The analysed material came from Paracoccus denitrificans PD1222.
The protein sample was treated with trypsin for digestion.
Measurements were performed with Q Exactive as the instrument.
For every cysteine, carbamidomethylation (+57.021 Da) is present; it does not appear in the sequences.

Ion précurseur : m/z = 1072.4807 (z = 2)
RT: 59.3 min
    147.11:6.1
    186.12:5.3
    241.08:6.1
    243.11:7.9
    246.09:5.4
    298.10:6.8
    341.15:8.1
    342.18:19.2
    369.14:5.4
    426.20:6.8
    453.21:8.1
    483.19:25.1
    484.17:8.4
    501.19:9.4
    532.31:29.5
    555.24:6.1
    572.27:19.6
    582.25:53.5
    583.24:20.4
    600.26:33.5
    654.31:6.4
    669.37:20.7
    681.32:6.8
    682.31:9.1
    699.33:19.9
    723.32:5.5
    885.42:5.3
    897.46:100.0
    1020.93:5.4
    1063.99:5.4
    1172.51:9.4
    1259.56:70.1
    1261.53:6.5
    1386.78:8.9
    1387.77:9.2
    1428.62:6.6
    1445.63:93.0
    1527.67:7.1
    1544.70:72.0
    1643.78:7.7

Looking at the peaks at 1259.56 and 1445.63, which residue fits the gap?
Subtraction gives 186.07, which matches the residue mass of tryptophan (W) (186.08).

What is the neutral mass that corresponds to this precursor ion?
The neutral mass is 2142.947 Da, from (m/z − 1.00728) × 2.

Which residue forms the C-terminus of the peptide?
Residue: lysine (K).

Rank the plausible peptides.
EEGANVVWSCDPMHGNTIK [0.99]

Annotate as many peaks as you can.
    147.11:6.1 [y1]
    186.12:5.3 [n/a]
    241.08:6.1 [b2-H2O]
    243.11:7.9 [internal GAN]
    246.09:5.4 [n/a]
    298.10:6.8 [b3-H2O]
    341.15:8.1 [n/a]
    342.18:19.2 [internal GANV]
    369.14:5.4 [b4-H2O]
    426.20:6.8 [n/a]
    453.21:8.1 [n/a]
    483.19:25.1 [b5-H2O]
    484.17:8.4 [b5-NH3]
    501.19:9.4 [b5]
    532.31:29.5 [y5]
    555.24:6.1 [n/a]
    572.27:19.6 [a6]
    582.25:53.5 [b6-H2O]
    583.24:20.4 [b6-NH3]
    600.26:33.5 [b6]
    654.31:6.4 [n/a]
    669.37:20.7 [y6]
    681.32:6.8 [b7-H2O]
    682.31:9.1 [b7-NH3]
    699.33:19.9 [b7]
    723.32:5.5 [y12^2+]
    885.42:5.3 [b8]
    897.46:100.0 [y8]
    1020.93:5.4 [n/a]
    1063.99:5.4 [n/a]
    1172.51:9.4 [y10]
    1259.56:70.1 [y11]
    1261.53:6.5 [n/a]
    1386.78:8.9 [n/a]
    1387.77:9.2 [n/a]
    1428.62:6.6 [y12-NH3]
    1445.63:93.0 [y12]
    1527.67:7.1 [y13-NH3]
    1544.70:72.0 [y13]
    1643.78:7.7 [y14]